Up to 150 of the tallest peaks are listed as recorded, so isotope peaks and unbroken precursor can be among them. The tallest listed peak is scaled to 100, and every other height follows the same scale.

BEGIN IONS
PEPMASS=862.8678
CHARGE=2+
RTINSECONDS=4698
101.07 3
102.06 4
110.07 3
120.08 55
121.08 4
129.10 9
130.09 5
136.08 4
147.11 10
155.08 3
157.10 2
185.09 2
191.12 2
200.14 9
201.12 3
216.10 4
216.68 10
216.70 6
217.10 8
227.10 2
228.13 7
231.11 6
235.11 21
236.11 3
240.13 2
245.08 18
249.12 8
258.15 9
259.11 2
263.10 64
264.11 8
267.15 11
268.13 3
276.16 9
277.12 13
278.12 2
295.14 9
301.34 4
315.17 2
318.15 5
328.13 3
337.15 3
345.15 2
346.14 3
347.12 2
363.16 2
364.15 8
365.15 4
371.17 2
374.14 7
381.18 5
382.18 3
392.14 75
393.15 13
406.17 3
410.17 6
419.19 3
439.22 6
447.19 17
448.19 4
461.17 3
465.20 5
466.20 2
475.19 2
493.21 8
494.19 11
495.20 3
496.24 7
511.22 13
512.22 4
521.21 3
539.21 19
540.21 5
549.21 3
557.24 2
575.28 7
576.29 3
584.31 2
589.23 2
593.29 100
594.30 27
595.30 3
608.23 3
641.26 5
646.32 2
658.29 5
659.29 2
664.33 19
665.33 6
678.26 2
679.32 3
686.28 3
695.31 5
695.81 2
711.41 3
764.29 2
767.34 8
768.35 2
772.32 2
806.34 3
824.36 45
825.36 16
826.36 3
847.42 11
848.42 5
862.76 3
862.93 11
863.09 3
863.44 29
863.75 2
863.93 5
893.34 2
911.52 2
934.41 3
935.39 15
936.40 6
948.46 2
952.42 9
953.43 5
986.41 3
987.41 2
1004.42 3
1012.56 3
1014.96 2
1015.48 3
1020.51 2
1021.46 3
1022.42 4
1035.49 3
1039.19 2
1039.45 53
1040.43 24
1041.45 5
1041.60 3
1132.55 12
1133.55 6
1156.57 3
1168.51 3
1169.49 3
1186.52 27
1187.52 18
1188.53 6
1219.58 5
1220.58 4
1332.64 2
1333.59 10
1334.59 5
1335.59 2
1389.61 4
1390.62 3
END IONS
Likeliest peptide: FDEFFSQGCAPGYEK [high]
Mods: none
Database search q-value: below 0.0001
Measured neutral mass: 1723.721 Da
Stretches of unproven order: F1-D2
Ion assignments:
101.07,immonium Q
102.06,immonium E
120.08,immonium F
121.08,immonium F iso1
129.10,y1-H2O
130.09,y1-NH3
136.08,immonium Y
147.11,y1
155.08,internal PG
216.10,internal SQ
235.11,a2
236.11,a2 iso1
245.08,internal DE
249.12,internal EF-CO
258.15,y2-H2O
259.11,internal EF-H2O
263.10,b2
264.11,b2 iso1
267.15,internal FF-CO
276.16,y2
277.12,internal EF
278.12,internal EF iso1
295.14,internal FF
318.15,internal PGY
345.15,internal FSQ-H2O
363.16,internal FSQ
364.15,a3
374.14,b3-H2O
382.18,internal FFS
392.14,b3
393.15,b3 iso1
439.22,y3
447.19,internal PGYE
448.19,internal PGYE iso1
496.24,y4
511.22,y10-H2O^2
521.21,b4-H2O
539.21,b4
540.21,b4 iso1
575.28,y5-H2O
576.29,y5-H2O iso1
593.29,y5
594.30,y5 iso1
595.30,y5 iso2
646.32,y6-H2O
658.29,y12-H2O^2
664.33,y6
665.33,y6 iso1
686.28,b5
767.34,y7
768.35,y7 iso1
806.34,y8-H2O
824.36,y8
825.36,y8 iso1
826.36,y8 iso2
934.41,y9-H2O
935.39,y9-NH3
936.40,y9-NH3 iso1
952.42,y9
1022.42,y10-NH3
1039.45,y10
1168.51,y11-H2O
1169.49,y11-NH3
1186.52,y11
1187.52,y11 iso1
1188.53,y11 iso2
1333.59,y12
1334.59,y12 iso1
1335.59,y12 iso2

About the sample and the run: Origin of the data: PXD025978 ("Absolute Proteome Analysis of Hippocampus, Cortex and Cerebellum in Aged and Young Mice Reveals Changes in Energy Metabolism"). Source organism: Mus musculus. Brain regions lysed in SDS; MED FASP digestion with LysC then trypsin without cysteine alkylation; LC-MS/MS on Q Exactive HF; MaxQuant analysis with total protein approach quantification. Digestion protease: trypsin. The spectra come from Q Exactive HF, and fragmentation was by HCD.